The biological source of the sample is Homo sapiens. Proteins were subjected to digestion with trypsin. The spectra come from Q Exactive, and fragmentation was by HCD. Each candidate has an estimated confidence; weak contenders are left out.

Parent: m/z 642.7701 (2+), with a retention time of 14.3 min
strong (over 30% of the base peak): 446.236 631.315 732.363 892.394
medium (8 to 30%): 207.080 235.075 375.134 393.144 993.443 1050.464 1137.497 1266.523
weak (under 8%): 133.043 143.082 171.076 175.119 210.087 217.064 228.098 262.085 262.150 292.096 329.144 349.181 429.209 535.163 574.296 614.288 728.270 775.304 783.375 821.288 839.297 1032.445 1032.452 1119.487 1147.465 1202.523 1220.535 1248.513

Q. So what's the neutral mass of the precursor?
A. 1283.526 Da, found by subtracting 1.00728 from the m/z and multiplying the difference by 2.

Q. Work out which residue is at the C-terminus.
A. Arginine, symbol R.

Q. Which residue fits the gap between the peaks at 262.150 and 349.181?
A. Delta = 87.031; match: serine (S) (residue mass 87.032).

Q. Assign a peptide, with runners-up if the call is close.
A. M[+15.9949]SGTC[+57.0215]TGQPSSR (99%)

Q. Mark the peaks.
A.
175.119,y(1)
262.150,y(2)
349.181,y(3)
446.236,y(4)
574.296,y(5)
631.315,y(6)
732.363,y(7)
892.394,y(8)
993.443,y(9)
1050.464,y(10)
1137.497,y(11)
235.075,b(2)
292.096,b(3)
393.144,b(4)
839.297,b(8)
429.209,y(4)-NH3
614.288,y(6)-NH3
1032.452,y(10)-H2O
1119.487,y(11)-H2O
171.076,b(2)-CH4SO
217.064,b(2)-H2O
228.098,b(3)-CH4SO
329.144,b(4)-CH4SO
375.134,b(4)-H2O
535.163,b(5)-H2O
775.304,b(8)-CH4SO
821.288,b(8)-H2O
207.080,a(2)
262.085,int(TC[+57.0215])
133.043,Imm-C(cam)